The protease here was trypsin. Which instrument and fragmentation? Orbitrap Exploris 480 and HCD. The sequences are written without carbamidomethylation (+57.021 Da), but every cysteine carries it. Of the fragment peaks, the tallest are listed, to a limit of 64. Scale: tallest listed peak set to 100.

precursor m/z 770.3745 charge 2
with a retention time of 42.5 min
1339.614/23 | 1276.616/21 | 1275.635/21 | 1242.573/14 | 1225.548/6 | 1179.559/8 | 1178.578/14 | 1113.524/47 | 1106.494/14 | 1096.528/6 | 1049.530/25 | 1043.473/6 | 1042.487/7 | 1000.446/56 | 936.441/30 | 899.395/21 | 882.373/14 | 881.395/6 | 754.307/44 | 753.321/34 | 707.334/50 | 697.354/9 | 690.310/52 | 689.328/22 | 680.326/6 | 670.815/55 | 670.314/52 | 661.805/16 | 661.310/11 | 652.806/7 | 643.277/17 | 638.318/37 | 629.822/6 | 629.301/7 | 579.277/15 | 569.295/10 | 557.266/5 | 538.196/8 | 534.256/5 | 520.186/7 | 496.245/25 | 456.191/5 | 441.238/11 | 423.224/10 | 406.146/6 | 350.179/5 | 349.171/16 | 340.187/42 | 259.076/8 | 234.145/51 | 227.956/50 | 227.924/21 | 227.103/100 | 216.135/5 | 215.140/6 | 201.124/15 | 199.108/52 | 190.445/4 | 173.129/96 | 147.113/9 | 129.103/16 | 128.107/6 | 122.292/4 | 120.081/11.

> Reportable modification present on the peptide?
Reportable modification: yes; oxidation on M9.

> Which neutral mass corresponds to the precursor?
1538.734 Da, where the mass equals 2 times (m/z − 1.00728).

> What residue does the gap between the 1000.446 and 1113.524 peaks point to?
Delta = 113.078; match: leucine or isoleucine (L/I) (residue mass 113.084).

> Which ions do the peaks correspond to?
y1 (147.11), y2 (234.15), y3 (349.17), y4 (496.25), y5 (643.28), y7 (899.40), y8 (1000.45), y9 (1113.52), y9^2 (557.27), y10 (1242.57), y11 (1339.61), y11^2 (670.31), b2 (201.12), y1-18 (129.10), y2-18 (216.14), y5-64 (579.28), y6-64 (707.33), y6-18 (753.32), y6-17 (754.31), y7-18 (881.40), y7-17 (882.37), y8-64 (936.44), y9-64 (1049.53), y10-64 (1178.58), y10-17 (1225.55), y11-64^2 (638.32), y11-18^2 (661.31), y11-17^2 (661.81), a2 (173.13), int(PE-28) (199.11), int(LT) (215.14), int(PE) (227.10), int(PEL) (340.19), int(PELT) (441.24), int(QM[Oxidation]FD) (538.20), int(PELTQ) (569.30), int(PELTQQ) (697.35), immonium F (120.08), y11^2 13C (670.82)

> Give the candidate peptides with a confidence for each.
TVPELTQQM[Oxidation]FDSK
Certainty: very high, 99%
Alternative assignments: none

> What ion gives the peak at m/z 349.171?
The peak at m/z 349.171 is y3: the last 3 residues (DSK), charge 1+.

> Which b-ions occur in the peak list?
b2.